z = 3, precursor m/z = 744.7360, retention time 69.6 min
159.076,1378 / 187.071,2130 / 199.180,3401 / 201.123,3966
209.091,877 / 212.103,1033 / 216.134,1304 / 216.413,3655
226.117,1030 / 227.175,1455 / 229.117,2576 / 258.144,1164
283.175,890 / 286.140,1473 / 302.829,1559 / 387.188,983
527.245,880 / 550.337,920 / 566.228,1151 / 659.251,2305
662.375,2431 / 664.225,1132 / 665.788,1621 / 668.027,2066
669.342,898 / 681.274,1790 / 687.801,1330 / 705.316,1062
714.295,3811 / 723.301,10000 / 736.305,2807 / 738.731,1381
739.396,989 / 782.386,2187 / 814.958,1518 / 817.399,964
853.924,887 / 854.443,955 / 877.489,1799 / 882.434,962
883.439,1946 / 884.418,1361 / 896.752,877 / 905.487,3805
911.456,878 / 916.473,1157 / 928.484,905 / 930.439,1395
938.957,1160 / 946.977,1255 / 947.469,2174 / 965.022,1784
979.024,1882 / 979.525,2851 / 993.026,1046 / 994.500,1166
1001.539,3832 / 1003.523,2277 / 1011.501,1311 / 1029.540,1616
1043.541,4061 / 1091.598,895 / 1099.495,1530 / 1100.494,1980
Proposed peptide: LIIWSPVRRSDVSWNFEK, 0.90
Modifications: none
Calculated mass: 2231.1851 Da
Share of listed intensity explained: 25%
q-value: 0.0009
Protein's organism: Mus musculus
Measured neutral mass: 2231.186 Da
Annotated peaks: 1043.541: b17^2 | 905.487: b15^2 | 199.180: a2 | 979.525: b16^2 13C | 662.375: b11^2 | 1003.523: y16^2 | 979.024: b16^2 | 227.175: b2 | 738.731: p-H2O^3 | 946.977: y15^2 | 994.500: y16-H2O^2 | 258.144: y2-H2O | 669.342: y16^3 | 853.924: y14^2

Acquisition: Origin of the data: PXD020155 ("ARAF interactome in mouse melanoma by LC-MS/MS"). Material from Mus musculus was analysed. Sample conditions: strain: NRAS-mutated mouse melanoma cells; material: cultured melanoma cells; medium: HAM F-12 with 10% fetal bovine serum; extract: anti-ARAF immunoprecipitation, on-bead tryptic digest. The sample was digested using trypsin. Recorded with HCD fragmentation (instrument: Q Exactive HF-X).